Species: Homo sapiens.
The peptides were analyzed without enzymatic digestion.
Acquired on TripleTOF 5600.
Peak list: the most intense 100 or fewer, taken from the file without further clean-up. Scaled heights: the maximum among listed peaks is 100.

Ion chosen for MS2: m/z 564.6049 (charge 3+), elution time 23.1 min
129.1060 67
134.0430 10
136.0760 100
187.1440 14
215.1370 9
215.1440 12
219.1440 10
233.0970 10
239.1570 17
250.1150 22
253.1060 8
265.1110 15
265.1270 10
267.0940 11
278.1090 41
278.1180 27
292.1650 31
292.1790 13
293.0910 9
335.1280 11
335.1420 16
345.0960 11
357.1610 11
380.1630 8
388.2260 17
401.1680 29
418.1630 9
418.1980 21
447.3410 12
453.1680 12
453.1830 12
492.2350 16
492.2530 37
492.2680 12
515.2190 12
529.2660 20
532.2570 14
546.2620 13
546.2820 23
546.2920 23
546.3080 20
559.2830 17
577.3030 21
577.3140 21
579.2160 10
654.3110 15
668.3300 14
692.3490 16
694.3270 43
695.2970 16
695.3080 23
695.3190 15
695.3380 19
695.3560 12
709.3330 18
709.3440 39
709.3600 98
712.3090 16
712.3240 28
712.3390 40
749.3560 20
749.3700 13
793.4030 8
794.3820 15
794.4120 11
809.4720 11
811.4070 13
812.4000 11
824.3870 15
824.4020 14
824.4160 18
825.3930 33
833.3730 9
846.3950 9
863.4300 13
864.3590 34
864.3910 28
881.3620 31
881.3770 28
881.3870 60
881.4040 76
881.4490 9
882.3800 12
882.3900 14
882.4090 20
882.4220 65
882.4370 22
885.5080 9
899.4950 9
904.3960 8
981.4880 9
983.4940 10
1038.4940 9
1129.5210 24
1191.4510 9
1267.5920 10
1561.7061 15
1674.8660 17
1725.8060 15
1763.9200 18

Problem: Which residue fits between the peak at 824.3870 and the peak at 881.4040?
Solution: Gap of 57.0170 observed, consistent with residue mass 57.0215 for glycine (G).

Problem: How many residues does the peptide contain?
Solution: Residues: 15.

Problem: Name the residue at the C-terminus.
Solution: Aspartate [D].

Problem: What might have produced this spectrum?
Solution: LTYNYGVGDYKLGND
Est. probability: 99%

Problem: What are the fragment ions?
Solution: imm(Y) (136.0760), y8 (881.4040), b12++ (694.3270), y6 (709.3440), b4 (492.2530), y8-NH3 (864.3590), y4-NH3 (401.1680), b6 (712.3240), b10-NH3 (1129.5210), y5 (546.2920), b6-NH3 (695.3080), y4 (418.1980), y5-NH3 (529.2660), internal NYG (335.1420), y6-NH3 (692.3490), b7-NH3 (794.3820), y7 (824.3870), y14-NH3 (1561.7061), a2 (187.1440), b7 (811.4070), b7 iso1 (812.4000), y5-NH3++ (265.1270), y1 (134.0430), b2 (215.1370), prec++ (846.3950), b7-H2O (793.4030)

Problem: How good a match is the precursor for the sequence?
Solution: From the calculated m/z, 564.6019, an error of +5.3 ppm follows.

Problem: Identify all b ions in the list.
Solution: b2, b4, b6, b7 and b12.